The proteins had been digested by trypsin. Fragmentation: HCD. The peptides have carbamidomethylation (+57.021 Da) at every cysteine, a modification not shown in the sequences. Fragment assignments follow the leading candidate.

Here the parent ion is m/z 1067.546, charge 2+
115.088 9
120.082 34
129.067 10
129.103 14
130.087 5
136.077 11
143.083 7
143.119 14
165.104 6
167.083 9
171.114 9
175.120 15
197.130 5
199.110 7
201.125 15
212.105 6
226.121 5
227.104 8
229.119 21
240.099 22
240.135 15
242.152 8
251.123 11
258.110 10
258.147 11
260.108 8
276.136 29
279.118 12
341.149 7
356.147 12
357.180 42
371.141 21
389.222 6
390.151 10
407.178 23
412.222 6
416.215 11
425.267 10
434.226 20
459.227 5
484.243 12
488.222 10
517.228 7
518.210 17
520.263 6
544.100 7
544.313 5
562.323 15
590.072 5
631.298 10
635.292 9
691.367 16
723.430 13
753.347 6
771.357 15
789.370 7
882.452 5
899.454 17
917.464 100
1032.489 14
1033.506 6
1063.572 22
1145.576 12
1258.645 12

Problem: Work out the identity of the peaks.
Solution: immonium F = 120.08; y1-H2O = 129.10; y1-NH3 = 130.09; internal-PE-CO = 199.11; a2 = 201.13; internal-PE = 227.10; b2 = 229.12; internal-EQ-H2O = 240.10; internal-QI = 242.15; internal-MF-CO = 251.12; internal-EQ = 258.11; y2-H2O = 258.15; internal-QM = 260.11; internal-FQ = 276.14; internal-MF = 279.12; internal-PEE = 356.15; b3 = 357.18; internal-FQI = 389.22; internal-QMF = 407.18; y4-H2O = 416.22; y4 = 434.23; internal-PEEK = 484.24; b4 = 488.22; internal-MFQI = 520.26; y5-H2O = 544.31; y5 = 562.32; b5 = 635.29; y6 = 691.37; y8-H2O = 899.45; y8 = 917.46; y9 = 1032.49; y10 = 1145.58; y11 = 1258.65

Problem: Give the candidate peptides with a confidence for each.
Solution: VEQMFQILLDPEEKGTEK
Est. probability: 99%
Lower-ranked matches: none in contention

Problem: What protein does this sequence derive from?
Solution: Protein unc-45 homolog A (UNC45A, Q9H3U1), residues 153 to 170.

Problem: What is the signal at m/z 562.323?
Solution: For m/z 562.323, the assignment is y5: the last 5 residues (KGTEK), charge 1+.

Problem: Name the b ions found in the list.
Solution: b2, b3, b4 and b5.